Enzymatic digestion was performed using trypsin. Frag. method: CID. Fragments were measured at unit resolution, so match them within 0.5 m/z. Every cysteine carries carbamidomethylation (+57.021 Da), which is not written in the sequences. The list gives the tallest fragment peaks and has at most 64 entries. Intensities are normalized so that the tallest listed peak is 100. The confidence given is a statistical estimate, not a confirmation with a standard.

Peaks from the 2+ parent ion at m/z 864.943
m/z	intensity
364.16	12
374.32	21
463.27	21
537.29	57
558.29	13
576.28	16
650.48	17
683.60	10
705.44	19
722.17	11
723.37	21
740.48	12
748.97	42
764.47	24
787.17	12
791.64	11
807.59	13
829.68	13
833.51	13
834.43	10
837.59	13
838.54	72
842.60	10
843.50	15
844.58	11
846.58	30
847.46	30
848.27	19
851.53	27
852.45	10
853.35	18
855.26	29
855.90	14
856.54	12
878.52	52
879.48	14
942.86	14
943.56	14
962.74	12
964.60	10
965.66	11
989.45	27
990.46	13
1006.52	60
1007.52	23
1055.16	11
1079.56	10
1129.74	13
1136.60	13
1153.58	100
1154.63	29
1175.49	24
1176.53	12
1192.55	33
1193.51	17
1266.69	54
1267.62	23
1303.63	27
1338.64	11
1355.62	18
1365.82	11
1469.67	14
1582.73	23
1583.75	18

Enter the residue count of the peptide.
It has 14 residues.

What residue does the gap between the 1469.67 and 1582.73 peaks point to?
Gap 113.06: leucine or isoleucine (L/I), residue mass 113.08.

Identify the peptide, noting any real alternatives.
* TMMVLFQNNIYNLK (confidence 99%)

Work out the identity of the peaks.
  374.32 y(3)
  537.29 y(4)
  650.48 y(5)
  764.47 y(6)
  878.52 y(7)
  1006.52 y(8)
  1153.58 y(9)
  1266.69 y(10)
  1365.82 y(11)
  683.60 y(11)++
  748.97 y(12)++
  364.16 b(3)
  463.27 b(4)
  576.28 b(5)
  723.37 b(6)
  851.53 b(7)
  1079.56 b(9)
  1192.55 b(10)
  1355.62 b(11)
  1469.67 b(12)
  1582.73 b(13)
  1136.60 y(9)-NH3
  558.29 b(5)-H2O
  705.44 b(6)-H2O
  833.51 b(7)-H2O
  1175.49 b(10)-NH3
  1338.64 b(11)-NH3
  855.90 precursor-H2O++
  852.45 b(7) isotope
  879.48 y(7) isotope
  1007.52 y(8) isotope
  1154.63 y(9) isotope
  1176.53 b(10)-NH3 isotope
  1193.51 b(10) isotope
  1267.62 y(10) isotope
  1583.75 b(13) isotope

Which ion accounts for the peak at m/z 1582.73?
The ion at m/z 1582.73 is b(13), corresponding to the first 13 residues (TMMVLFQNNIYNL), charge 1+.

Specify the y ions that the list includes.
y3, y4, y5, y6, y7, y8, y9, y10, y11 and y12.

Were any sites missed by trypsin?
There are none.

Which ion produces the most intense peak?
mz=1153.58; ion=y(9); description=the last 9 residues (FQNNIYNLK), charge 1+